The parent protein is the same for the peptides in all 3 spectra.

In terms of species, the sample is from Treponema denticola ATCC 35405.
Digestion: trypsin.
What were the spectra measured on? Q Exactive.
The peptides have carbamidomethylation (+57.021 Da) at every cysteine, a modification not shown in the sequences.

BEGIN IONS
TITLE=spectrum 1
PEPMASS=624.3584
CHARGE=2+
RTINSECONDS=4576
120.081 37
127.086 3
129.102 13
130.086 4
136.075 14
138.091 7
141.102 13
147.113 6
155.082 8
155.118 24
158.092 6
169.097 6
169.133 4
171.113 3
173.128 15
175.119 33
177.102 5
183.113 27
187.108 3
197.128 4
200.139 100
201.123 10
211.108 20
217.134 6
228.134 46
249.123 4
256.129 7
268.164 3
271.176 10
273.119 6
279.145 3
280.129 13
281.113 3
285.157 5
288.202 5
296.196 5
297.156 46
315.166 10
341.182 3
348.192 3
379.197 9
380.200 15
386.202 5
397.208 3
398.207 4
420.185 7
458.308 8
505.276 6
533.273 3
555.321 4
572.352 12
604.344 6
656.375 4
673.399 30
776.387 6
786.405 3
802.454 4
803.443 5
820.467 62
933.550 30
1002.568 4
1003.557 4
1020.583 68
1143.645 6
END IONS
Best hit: NLSIFTNGIIR (confidence 0.99)
Matched peaks: 120.081 (imm F), 158.092 (y1-NH3), 171.113 (int. GI), 173.128 (int. LS-CO), 175.119 (y1), 183.113 (int. LS-H2O), 200.139 (a2), 201.123 (int. LS), 211.108 (b2-NH3), 228.134 (b2), 249.123 (int. FT), 271.176 (y2-NH3), 273.119 (int. TNG), 285.157 (int. NGI), 288.202 (y2), 297.156 (b3-H2O), 315.166 (b3), 348.192 (int. SIF), 386.202 (int. TNGI), 420.185 (int. FTNG), 458.308 (y4), 555.321 (y5-NH3), 572.352 (y5), 656.375 (y6-NH3), 673.399 (y6), 802.454 (y7-H2O), 803.443 (y7-NH3), 820.467 (y7), 933.550 (y8), 1002.568 (y9-H2O), 1003.557 (y9-NH3), 1020.583 (y9)

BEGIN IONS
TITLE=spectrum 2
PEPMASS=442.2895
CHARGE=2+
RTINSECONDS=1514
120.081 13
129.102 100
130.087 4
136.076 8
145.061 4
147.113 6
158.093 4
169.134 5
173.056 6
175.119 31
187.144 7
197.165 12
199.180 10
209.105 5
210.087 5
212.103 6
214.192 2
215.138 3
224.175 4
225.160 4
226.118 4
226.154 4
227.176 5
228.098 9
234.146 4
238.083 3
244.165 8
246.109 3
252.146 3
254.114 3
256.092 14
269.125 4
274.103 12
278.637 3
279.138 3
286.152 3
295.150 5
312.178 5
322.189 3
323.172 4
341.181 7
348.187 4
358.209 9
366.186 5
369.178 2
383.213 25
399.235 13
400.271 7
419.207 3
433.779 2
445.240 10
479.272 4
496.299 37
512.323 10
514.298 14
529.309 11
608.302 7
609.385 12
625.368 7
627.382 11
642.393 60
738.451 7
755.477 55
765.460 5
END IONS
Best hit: KLLERPK (confidence 0.99)
Matched peaks: 129.102 (y1-H2O), 130.087 (y1-NH3), 147.113 (y1), 214.192 (a2), 224.175 (b2-H2O), 225.160 (b2-NH3), 226.154 (y2-H2O), 234.146 (b4-NH3^2+), 244.165 (y2), 399.235 (int. LER), 400.271 (y3), 433.779 (precursor-NH3^2+), 529.309 (y4), 625.368 (y5-NH3), 642.393 (y5), 738.451 (y6-NH3), 755.477 (y6)
Probably mixed in: DGTIIAHR (2+, m/z 441.74): 173.056 (b2), 175.119 (y1), 274.103 (b3), 312.178 (y2), 383.213 (y3), 496.299 (y4), 609.385 (y5)

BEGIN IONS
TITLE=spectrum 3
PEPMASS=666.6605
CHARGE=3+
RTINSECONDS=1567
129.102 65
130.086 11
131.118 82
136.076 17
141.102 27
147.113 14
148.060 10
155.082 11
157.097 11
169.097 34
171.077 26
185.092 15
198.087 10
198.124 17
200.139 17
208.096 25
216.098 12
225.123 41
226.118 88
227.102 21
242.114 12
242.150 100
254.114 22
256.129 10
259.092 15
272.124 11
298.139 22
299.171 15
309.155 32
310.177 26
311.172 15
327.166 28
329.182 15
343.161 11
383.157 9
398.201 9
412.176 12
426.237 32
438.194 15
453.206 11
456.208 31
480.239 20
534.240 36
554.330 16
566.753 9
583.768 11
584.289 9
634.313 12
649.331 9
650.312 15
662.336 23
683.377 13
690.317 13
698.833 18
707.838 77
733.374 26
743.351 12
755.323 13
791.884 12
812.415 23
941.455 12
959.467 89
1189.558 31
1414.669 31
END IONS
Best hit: IQSSPAPQTEPEAKKEEE (confidence 0.99)
Matched peaks: 148.060 (y1), 225.123 (b2-NH3), 242.150 (b2), 254.114 (int. SSP-H2O), 256.129 (int. SPA), 259.092 (y2-H2O), 272.124 (int. SSP), 298.139 (int. PEA), 309.155 (int. PQT-H2O), 311.172 (b3-H2O), 327.166 (int. PQT), 329.182 (b3), 343.161 (int. SSPA), 398.201 (b4-H2O), 426.237 (int. PEAK), 456.208 (int. PQTE), 480.239 (y8^2+), 534.240 (y4), 554.330 (int. PEAKK), 650.312 (y11-H2O^2+), 662.336 (y5), 698.833 (y12-H2O^2+), 707.838 (y12^2+), 733.374 (y6), 743.351 (y13^2+), 791.884 (y14^2+), 941.455 (y8-H2O), 959.467 (y8), 1189.558 (y10), 1414.669 (y12)

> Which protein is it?
Ion-translocating oxidoreductase complex subunit E (nqrD, Q73PG4).

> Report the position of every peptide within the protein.
NLSIFTNGIIR (3-13), KLLERPK (193-199), IQSSPAPQTEPEAKKEEE (202-219).

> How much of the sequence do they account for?
Covered residues: 36/219 (16%).